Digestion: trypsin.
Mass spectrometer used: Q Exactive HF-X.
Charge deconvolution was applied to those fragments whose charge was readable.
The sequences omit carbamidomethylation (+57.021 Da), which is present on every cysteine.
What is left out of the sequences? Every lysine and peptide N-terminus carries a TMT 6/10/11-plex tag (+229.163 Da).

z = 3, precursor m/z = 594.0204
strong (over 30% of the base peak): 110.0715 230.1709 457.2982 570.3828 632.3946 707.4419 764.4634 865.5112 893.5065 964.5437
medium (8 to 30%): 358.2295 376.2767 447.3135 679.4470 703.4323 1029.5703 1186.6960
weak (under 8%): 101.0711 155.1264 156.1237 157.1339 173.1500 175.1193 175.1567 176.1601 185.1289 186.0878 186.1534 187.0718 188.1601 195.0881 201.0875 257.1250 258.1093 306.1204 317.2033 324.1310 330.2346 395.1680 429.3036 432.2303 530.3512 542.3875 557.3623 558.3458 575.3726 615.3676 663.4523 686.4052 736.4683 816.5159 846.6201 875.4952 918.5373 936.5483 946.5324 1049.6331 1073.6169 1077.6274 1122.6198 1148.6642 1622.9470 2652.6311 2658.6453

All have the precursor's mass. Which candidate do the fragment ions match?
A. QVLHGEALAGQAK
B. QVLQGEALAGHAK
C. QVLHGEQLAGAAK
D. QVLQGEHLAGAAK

The answer is A.

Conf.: confident
Annotated peaks:
101.0711  imm Q
110.0715  imm H
157.1339  internal-AL-CO
185.1289  internal-AL
186.0878  internal-GQ
187.0718  internal-GE
195.0881  internal-HG
201.0875  internal-EA
230.1709  cleaved tag
257.1250  internal-AGQ
258.1093  internal-GEA
306.1204  internal-HGE-H2O
324.1310  internal-HGE
330.2346  a1
358.2295  b1
376.2767  y1
395.1680  internal-HGEA
429.3036  a2
447.3135  y2
457.2982  b2
542.3875  a3
557.3623  y3-H2O
558.3458  y3-NH3
570.3828  b3
575.3726  y3
615.3676  y4-NH3
632.3946  y4
679.4470  a4
686.4052  y5-NH3
703.4323  y5
707.4419  b4
736.4683  a5
764.4634  b5
816.5159  y6
865.5112  a6
875.4952  b6-H2O
893.5065  b6
936.5483  a7
946.5324  b7-H2O
964.5437  b7
1049.6331  a8
1073.6169  y9
1077.6274  b8
1148.6642  b9